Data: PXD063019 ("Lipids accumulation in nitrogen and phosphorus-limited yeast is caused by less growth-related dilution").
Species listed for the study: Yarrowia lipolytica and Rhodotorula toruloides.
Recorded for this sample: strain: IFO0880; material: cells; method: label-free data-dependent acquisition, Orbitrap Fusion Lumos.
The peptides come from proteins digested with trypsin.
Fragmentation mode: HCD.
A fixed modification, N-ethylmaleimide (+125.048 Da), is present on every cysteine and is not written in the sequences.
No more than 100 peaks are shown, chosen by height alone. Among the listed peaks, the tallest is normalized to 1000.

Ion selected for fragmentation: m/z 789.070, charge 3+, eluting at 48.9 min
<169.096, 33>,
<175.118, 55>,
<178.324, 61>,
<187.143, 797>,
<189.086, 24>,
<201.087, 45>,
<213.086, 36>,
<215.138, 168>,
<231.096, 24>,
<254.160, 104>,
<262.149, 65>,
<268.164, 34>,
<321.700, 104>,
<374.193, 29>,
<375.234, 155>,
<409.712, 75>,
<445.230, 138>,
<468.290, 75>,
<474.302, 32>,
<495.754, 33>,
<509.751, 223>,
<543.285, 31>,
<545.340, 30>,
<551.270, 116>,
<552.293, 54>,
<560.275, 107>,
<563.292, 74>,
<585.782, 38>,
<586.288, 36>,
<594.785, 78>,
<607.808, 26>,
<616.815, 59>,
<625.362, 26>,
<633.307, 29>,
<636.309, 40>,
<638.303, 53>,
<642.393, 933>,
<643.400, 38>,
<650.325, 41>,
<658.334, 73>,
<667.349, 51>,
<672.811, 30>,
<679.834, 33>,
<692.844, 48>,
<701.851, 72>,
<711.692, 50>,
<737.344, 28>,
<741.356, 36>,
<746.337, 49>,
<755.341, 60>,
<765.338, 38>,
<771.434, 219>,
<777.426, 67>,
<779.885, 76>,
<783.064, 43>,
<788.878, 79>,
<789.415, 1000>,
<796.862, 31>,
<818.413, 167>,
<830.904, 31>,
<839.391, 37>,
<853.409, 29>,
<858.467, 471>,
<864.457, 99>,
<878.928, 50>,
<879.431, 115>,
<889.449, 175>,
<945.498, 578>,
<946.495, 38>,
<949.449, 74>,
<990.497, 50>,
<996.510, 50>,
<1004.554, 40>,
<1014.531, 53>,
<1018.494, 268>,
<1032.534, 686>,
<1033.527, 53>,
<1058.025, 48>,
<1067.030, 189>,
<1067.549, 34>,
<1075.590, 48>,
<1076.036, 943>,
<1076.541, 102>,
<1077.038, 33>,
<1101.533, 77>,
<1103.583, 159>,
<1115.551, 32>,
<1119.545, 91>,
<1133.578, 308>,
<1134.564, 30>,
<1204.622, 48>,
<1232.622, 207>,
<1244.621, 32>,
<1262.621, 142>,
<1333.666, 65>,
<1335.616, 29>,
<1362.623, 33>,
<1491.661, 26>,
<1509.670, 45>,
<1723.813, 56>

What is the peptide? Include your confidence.
TIPRPPDSPAAETSSSEPAVLSR
Reliability: 99%

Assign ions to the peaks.
175.118	y1
262.149	y2
375.234	y3
474.302	y4
545.340	y5
642.393	y6
321.700	y6 2+
771.434	y7
858.467	y8
945.498	y9
1133.578	y11
1262.621	y12
949.449	y19 2+
1076.036	y21 2+
215.138	b2
468.290	b4
777.426	b7
864.457	b8
1032.534	b10
1103.583	b11
552.293	b11 2+
1232.622	b12
616.815	b12 2+
1333.666	b13
1723.813	b17
625.362	y6-NH3
1244.621	y12-H2O
1018.494	y20-H2O 2+
1067.030	y21-H2O 2+
1014.531	b10-H2O
543.285	b11-H2O 2+
607.808	b12-H2O 2+
658.334	b13-H2O 2+
701.851	b14-H2O 2+
853.409	b17-H2O 2+
187.143	a2
1004.554	a10
1075.590	a11
1204.622	a12
783.064	precursor-H2O 3+
169.096	internal-PA
189.086	internal-TS
201.087	internal-AE
213.086	internal-PD
231.096	internal-ET
254.160	internal-PR
268.164	internal-PAV
563.292	internal-PRPPD
650.325	internal-PRPPDS
643.400	y6 M+1
946.495	y9 M+1
1076.541	y21 2+ M+1
1077.038	y21 2+ M+2

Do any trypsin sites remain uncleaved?
No missed cleavages.

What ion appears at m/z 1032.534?
The ion b10 accounts for m/z 1032.534: the first 10 residues (TIPRPPDSPA), charge 1+.